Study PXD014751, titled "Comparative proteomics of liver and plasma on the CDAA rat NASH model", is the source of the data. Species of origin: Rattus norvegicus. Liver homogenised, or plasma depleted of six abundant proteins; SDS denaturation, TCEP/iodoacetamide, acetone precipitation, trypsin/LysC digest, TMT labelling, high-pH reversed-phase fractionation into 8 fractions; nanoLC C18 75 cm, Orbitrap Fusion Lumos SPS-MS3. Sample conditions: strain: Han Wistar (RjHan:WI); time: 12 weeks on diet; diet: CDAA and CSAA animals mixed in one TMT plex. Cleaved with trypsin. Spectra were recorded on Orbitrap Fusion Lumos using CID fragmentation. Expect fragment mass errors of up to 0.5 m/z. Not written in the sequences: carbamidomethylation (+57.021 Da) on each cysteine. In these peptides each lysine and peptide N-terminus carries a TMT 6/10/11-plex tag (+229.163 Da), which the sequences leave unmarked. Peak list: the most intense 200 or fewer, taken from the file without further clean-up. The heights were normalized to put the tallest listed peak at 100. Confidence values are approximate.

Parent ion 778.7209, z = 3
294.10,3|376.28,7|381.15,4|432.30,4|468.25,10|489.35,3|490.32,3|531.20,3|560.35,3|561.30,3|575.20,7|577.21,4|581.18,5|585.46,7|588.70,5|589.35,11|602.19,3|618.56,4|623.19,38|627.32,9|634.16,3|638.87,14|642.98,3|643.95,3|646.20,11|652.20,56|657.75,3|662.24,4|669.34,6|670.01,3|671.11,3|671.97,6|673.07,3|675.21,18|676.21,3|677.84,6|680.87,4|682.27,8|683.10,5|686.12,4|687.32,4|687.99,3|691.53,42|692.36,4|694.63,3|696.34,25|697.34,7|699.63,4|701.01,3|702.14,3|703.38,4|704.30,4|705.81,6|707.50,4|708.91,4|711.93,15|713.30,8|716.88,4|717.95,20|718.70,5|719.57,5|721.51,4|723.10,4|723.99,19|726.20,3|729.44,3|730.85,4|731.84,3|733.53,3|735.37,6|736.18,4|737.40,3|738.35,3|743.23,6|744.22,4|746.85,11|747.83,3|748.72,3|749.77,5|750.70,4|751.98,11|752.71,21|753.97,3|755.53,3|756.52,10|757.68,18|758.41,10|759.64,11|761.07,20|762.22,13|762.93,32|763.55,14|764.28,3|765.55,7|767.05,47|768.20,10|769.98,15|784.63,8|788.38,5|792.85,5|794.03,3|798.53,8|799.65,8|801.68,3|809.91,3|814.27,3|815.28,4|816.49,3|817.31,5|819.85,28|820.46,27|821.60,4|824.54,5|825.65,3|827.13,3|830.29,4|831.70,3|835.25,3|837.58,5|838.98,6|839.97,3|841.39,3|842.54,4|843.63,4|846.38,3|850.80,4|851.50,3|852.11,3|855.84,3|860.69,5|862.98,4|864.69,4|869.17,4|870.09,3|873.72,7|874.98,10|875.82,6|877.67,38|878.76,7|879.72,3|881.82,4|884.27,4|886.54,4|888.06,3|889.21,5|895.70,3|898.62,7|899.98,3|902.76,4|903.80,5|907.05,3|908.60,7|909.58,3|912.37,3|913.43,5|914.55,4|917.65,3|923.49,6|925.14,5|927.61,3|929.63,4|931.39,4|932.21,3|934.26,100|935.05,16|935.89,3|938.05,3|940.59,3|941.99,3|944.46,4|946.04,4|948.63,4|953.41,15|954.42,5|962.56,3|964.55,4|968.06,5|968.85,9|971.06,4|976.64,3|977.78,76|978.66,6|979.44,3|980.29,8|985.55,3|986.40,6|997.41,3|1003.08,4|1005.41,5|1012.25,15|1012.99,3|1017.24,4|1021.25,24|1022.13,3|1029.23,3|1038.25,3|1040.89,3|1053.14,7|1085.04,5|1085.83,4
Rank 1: AVTLHDQGTTQWADLSSQF
Reliability: 99%
Runners-up: none
Mods: only the fixed ones; Elemental formula: C100[13C]4H157N26[15N]O34; Precursor mass error: -3.5 ppm; Cleavages seen: 8 of 18; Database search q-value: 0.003; Source protein: Ubiquitin-like modifier-activating enzyme 1 (Uba1, Q5U300); Residues the ladder does not order: A1-T10, Q18-F19
Peak annotations:
mz,ion
934.26,b15++
977.78,b16++
767.05,y7+
691.53,b11++
877.67,b14++
819.85,b13++
696.34,y6+
1021.25,b17++
953.41,y8+
468.25,y4+
768.20,y7+ isotope
627.32,b10++
697.34,y6+ isotope
954.42,y8+ isotope